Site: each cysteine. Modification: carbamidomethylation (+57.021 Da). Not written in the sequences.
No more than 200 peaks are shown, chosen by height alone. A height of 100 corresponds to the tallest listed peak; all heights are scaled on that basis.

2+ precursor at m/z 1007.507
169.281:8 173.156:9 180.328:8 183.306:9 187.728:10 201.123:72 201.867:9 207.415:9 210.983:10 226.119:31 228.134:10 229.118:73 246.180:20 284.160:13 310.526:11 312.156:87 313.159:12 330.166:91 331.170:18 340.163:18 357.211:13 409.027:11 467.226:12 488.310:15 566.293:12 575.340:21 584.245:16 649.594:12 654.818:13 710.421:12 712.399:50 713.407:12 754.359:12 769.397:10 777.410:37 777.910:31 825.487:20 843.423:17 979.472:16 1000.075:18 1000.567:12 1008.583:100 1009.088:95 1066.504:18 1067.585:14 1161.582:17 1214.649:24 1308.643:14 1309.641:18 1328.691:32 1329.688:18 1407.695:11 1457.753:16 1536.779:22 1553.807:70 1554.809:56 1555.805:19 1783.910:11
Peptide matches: {"DITMPQNFNQIHSIEVK": "99%"}
Modified residues: none; Calculated mass: 2012.9990 Da; From protein: Uncharacterized protein (Fjoh_2067, A5FI73); Measured neutral mass: 2012.999 Da; Residues whose order the peaks leave open: D1-I2, P5-Q6, N9-Q10, I14-E15, V16-K17
Annotated peaks: 330.166 -> b3, 312.156 -> b3-H2O, 229.118 -> b2, 201.123 -> a2, 1553.807 -> y13, 1554.809 -> y13 isotope, 712.399 -> y6, 777.410 -> y13²⁺, 1328.691 -> y11, 226.119 -> internal PQ, 777.910 -> y13²⁺ isotope, 1214.649 -> y10, 1536.779 -> y13-NH3, 575.340 -> y5, 825.487 -> y7, 246.180 -> y2, 1555.805 -> y13 2nd isotope, 331.170 -> b3 isotope, 1329.688 -> y11 isotope, 340.163 -> internal PQN, 488.310 -> y4, 1067.585 -> y9, 357.211 -> y3-H2O, 313.159 -> b3-H2O isotope, 467.226 -> internal HSIE, 713.407 -> y6 isotope

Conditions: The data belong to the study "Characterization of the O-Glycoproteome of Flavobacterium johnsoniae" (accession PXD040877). The sample derives from Flavobacterium johnsoniae UW101. Experimental condition: strain: UW101; extract: SDS-PAGE gel bands, trypsin digest. Protein cleavage by trypsin. Recorded on Orbitrap Fusion Lumos.